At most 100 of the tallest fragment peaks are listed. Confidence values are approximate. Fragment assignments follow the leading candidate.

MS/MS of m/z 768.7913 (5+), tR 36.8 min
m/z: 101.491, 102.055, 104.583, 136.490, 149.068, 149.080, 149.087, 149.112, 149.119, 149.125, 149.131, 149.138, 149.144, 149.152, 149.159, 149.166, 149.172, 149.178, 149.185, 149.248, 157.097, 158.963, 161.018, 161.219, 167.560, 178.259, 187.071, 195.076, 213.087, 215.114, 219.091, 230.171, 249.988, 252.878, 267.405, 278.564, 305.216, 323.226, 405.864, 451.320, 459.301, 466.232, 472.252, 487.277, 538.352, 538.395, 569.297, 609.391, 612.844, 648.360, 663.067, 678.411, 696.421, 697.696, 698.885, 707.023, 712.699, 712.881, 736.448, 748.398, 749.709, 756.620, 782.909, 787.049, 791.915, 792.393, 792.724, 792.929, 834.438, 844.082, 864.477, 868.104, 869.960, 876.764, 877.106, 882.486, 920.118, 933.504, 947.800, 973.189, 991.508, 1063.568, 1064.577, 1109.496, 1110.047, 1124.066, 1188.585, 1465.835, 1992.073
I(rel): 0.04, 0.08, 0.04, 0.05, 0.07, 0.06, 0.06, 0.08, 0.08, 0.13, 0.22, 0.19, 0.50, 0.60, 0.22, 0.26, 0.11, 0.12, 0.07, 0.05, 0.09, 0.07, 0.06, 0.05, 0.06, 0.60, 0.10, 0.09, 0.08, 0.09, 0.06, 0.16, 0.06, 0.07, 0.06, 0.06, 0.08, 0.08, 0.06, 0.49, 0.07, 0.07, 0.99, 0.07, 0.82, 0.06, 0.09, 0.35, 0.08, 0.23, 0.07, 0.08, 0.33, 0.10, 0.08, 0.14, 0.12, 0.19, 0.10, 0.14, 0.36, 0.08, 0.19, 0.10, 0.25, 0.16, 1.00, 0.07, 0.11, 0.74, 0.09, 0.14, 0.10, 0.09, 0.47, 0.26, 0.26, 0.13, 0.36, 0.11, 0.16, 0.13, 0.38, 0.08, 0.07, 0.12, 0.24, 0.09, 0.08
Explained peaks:
| m/z | ion |
|---|---|
| 451.320 | y1 |
| 538.352 | y2 |
| 609.391 | y3 |
| 696.421 | y4 |
| 882.486 | y6 |
| 612.844 | b6++ |
| 648.360 | b7++ |
| 712.881 | b8++ |
| 748.398 | b9++ |
| 791.915 | b10++ |
| 869.960 | b12++ |
| 991.508 | b15++ |
| 707.023 | b16+++ |
| 1124.066 | b17++ |
| 749.709 | b17+++ |
| 1188.585 | b18++ |
| 792.724 | b18+++ |
| 844.082 | b20+++ |
| 877.106 | b21+++ |
| 920.118 | b22+++ |
| 678.411 | y4-H2O |
| 864.477 | y6-H2O |
| 782.909 | b10-H2O++ |
| 157.097 | int(VG) |
| 187.071 | int(EG) |
| 102.055 | Imm-E |
| 305.216 | tag ion |
Call: [TMTpro]-K[TMTpro]DEGEGAEASVGAGDHQEPGVETVGESASK[TMTpro] - 99%
Modified residues: a TMTpro tag on the N-terminus, a TMTpro tag on K1 and a TMTpro tag on K30
Formula: C142[13C]21H262N38[15N]6O61
Mass error: -2.0 ppm
Matched intensity: 46%
Cleavages seen: 18 of 29
Protein match: A-kinase anchor protein 12 (Akap12, Q9WTQ5)
Location: 185-214
Taxon: Mus musculus
Neutral mass: 3838.920 Da

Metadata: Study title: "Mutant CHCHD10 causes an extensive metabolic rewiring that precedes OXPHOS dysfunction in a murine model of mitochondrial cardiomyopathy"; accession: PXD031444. Sample source (organism): Mus musculus. Sample details: material: heart. The proteins underwent trypsin digestion. Recorded with HCD fragmentation (instrument: Orbitrap Fusion Lumos).